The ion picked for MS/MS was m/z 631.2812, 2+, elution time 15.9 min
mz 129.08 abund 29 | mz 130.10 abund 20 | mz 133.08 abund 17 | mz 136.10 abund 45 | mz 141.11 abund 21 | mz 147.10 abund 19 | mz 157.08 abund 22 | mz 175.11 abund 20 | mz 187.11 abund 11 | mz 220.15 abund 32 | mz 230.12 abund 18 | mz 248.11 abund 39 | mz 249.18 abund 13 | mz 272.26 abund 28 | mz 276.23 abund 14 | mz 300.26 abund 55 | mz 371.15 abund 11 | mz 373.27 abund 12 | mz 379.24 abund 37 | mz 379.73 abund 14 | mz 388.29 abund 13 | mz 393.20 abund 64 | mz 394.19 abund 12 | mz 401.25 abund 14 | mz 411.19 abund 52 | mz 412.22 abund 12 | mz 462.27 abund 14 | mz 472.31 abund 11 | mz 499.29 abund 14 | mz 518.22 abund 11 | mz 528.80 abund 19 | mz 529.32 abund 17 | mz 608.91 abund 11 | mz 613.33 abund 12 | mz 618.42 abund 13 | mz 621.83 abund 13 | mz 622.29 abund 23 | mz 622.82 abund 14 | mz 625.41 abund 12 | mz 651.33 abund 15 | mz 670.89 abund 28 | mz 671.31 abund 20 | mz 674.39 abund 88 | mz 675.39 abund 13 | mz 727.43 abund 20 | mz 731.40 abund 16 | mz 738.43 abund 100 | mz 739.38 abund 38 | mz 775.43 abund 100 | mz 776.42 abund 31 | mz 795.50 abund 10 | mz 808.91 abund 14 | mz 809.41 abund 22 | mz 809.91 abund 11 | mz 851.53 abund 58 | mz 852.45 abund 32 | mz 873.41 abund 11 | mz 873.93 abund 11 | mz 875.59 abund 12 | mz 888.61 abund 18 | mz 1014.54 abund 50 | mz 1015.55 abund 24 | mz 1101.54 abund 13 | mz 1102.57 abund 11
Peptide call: C(+57.02)SYISENNFK (99%)
Calculated monoisotopic mass: 1260.5445 Da
Bonds covered: 6 of 9
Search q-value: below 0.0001
Source protein: UDP-N-acetylglucosamine 2-epimerase domain-containing protein (Nmar_0139, A9A1R8)
Organism: Nitrosopumilus maritimus
Peak labels:
m/z 738.43: y6
m/z 393.20: b3-H2O
m/z 851.53: y7
m/z 411.19: b3
m/z 1014.54: y8
m/z 136.10: Y immonium
m/z 248.11: b2
m/z 739.38: y6 isotope
m/z 852.45: y7 isotope
m/z 220.15: a2
m/z 129.08: y1-H2O
m/z 1015.55: y8 isotope
m/z 622.29: p-H2O²⁺
m/z 147.10: y1
m/z 230.12: b2-H2O
m/z 133.08: a1
m/z 651.33: y5
m/z 276.23: y2-H2O
m/z 1101.54: y9
m/z 394.19: b3-H2O isotope
m/z 412.22: b3 isotope
m/z 1102.57: y9 isotope

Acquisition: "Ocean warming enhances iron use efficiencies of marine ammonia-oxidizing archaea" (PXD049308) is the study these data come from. The sample analysed here came from Nitrosopumilus maritimus SCM1. The sample: strain: SCM1; material: whole cells; medium: trace metal clean medium with 1 mM ammonia. The protein sample was treated with trypsin for digestion. Instrument of acquisition: Orbitrap Fusion. Expect fragment mass errors of up to 0.5 m/z.